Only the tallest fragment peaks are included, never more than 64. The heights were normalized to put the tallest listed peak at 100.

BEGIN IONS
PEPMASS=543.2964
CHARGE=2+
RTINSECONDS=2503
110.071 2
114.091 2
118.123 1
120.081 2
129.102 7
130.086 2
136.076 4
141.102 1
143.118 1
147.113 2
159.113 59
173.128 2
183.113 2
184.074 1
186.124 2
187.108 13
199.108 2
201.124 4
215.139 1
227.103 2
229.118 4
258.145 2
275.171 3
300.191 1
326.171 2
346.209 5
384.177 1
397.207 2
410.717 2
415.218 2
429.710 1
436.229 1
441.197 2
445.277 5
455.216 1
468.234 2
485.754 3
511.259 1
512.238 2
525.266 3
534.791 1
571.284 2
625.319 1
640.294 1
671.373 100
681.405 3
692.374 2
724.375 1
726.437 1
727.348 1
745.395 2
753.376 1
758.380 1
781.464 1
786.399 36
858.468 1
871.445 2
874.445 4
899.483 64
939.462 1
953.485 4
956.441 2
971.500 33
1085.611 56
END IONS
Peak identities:
147.11,y1 +K
275.17,y2 +Q
346.21,y3 +A
445.28,y4 +V
671.37,y6 +PE
786.40,y7 +D
899.48,y8 +I
187.11,b2 +SV
300.19,b3 +I
415.22,b4 +D
129.10,y1-H2O
130.09,y1-NH3
258.15,y2-NH3
397.21,b4-H2O
159.11,a2
199.11,int. PE-CO
201.12,int. ID-CO
227.10,int. PE
229.12,int. ID
326.17,int. IDP
441.20,int. DPEV
455.22,int. IDPE
525.27,int. PEVAQ
Match: SVIDPEVAQK
Estimated probability: 99%
Calculated mass: 1084.5764 Da; Precursor mass error: +1.7 ppm; Intensity explained: 67%; Cleavages seen: 7 of 9; Taxon: Homo sapiens; Precursor neutral mass: 1084.578 Da

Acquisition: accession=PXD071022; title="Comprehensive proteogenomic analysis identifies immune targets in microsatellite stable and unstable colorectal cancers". Sampled organism(s): Homo sapiens. HLA class I immunopeptidomics of primary colorectal tumours was combined with matched RNA-seq. The aim was to find tumour-associated and aberrantly expressed tumour-specific antigens, and to test whether microsatellite-stable tumours are antigen poor compared with microsatellite-unstable ones. Each tumour gave one immunoprecipitation, injected twice. Take into account that no protease digestion was applied to these peptides. Measurements were performed with Orbitrap Ascend as the instrument.